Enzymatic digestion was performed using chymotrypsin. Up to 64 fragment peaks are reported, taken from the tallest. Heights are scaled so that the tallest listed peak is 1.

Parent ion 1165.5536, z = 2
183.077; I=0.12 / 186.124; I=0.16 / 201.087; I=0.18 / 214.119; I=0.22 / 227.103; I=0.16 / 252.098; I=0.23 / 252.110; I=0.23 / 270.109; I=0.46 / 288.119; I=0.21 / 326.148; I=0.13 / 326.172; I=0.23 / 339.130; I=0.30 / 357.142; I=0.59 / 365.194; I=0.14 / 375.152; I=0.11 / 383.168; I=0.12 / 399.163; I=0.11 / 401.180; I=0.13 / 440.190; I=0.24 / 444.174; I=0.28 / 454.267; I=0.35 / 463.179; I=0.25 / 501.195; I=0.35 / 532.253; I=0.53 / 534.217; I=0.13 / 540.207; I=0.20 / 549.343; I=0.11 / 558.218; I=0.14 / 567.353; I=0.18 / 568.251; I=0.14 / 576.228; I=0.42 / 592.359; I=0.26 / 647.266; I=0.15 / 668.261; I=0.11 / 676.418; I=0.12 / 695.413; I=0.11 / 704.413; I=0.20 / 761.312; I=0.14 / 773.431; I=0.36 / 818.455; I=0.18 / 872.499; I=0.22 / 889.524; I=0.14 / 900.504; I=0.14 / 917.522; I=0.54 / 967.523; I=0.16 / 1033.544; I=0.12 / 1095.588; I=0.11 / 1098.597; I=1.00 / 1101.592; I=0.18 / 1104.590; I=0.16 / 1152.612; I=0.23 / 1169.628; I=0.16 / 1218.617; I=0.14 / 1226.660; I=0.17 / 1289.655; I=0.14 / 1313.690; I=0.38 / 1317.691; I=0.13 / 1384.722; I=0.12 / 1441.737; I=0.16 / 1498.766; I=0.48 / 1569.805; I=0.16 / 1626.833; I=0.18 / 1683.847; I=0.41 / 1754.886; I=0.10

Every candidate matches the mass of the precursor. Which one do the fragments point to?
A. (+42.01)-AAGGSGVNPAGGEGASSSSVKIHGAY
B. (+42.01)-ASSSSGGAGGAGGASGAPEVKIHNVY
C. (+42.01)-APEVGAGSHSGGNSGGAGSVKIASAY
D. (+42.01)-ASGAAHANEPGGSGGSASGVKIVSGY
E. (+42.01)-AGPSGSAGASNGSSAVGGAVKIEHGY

(+42.01)-ASSSSGGAGGAGGASGAPEVKIHNVY (B). Looking at matched b and y ions, we get 0 for A, 20 for B, 0 for C, 1 for D and 0 for E.

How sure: 99%
Labelled peaks:
y4 532.253
y6 773.431
y7 872.499
y9 1098.597
y10 1169.628
y11 1226.660
y12 1313.690
y13 1384.722
y14 1441.737
y15 1498.766
y16 1569.805
y17 1626.833
y18 1683.847
y19 1754.886
b2 201.087
b3 288.119
b4 375.152
b7 576.228
b8 647.266
b10 761.312
y10-NH3 1152.612
b2-H2O 183.077
b3-H2O 270.109
b4-H2O 357.142
b5-H2O 444.174
b6-H2O 501.195
b7-H2O 558.218
int NV-CO 186.124
int NV 214.119
int PE 227.103
int HN 252.110
int PEV 326.172
int IHN 365.194
int PEVK 454.267
int PEVKI 567.353
int PEVKIH 704.413